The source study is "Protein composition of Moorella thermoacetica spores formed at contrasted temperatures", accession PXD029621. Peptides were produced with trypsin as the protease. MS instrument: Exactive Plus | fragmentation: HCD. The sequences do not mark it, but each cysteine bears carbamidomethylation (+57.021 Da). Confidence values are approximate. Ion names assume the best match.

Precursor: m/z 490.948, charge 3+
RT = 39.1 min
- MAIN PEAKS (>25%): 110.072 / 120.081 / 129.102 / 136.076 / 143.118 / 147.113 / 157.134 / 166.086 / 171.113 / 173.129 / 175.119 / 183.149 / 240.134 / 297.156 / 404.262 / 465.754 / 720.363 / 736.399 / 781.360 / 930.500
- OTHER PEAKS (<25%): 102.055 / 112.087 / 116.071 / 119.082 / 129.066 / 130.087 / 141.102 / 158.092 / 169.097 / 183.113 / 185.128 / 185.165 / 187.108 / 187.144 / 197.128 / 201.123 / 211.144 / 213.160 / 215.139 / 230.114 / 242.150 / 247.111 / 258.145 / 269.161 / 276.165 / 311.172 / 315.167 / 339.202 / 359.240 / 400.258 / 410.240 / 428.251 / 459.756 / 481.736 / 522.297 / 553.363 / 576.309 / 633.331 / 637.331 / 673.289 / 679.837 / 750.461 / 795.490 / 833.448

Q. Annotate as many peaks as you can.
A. imm. R-17 (112.087); a2 (143.118); y1-17 (158.092); b2 (171.113); y1 (175.119); int(ASV-18) (240.134); b3 (242.150); int(ASV) (258.145); b4-18 (311.172); int(GASV) (315.167); a5 (400.258); y3 (404.262); b5-18 (410.240); b5 (428.251); y9^2+ (465.754); y10^2+ (522.297); y5 (576.309); y6 (633.331); y7 (720.363); y8 (833.448); y9 (930.500)

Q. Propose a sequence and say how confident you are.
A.
1. LGASVIPISGGN(deam)TKR, 0.98

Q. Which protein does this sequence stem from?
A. Phenylacetate-coenzyme A ligase (Moth_0513, Q2RL46), residues 151 to 165.

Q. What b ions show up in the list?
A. b2, b3 and b5.

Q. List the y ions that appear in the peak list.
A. y1, y3, y5, y6, y7, y8, y9 and y10.

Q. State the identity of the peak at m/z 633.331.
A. At m/z 633.331 the ion is y6, which denotes the last 6 residues (GGNTKR), charge 1+.